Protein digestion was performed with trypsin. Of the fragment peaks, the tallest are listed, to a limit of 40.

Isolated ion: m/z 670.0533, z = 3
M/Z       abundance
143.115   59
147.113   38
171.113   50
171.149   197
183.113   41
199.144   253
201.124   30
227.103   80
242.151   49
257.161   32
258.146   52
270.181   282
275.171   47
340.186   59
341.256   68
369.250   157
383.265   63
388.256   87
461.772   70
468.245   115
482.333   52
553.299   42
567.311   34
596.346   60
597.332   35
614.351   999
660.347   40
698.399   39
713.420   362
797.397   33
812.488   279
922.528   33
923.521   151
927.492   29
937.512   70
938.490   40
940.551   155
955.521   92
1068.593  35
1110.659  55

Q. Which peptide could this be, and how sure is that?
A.
1. VVAVIGNGSTGIQVVPELQK (high)

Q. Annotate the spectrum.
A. 147.11 [y1], 171.11 [int VA], 171.15 [a2], 199.14 [b2], 227.10 [int PE], 242.15 [int IQ], 257.16 [y2-H2O], 258.15 [y2-NH3], 270.18 [b3], 275.17 [y2], 340.19 [int PEL], 341.26 [a4], 369.25 [b4], 383.27 [int VAVI], 388.26 [y3], 461.77 [y8-H2O 2+], 468.25 [int PELQ], 482.33 [b5], 596.35 [y5-H2O], 614.35 [y5], 713.42 [y6], 812.49 [y7], 922.53 [y8-H2O], 923.52 [y8-NH3], 937.51 [b11-H2O], 938.49 [b11-NH3], 940.55 [y8], 955.52 [b11], 1110.66 [y10]

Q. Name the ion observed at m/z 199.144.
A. m/z 199.144 represents b2, namely the first 2 residues (VV), charge 1+.

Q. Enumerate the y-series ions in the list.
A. y1, y2, y3, y5, y6, y7, y8 and y10.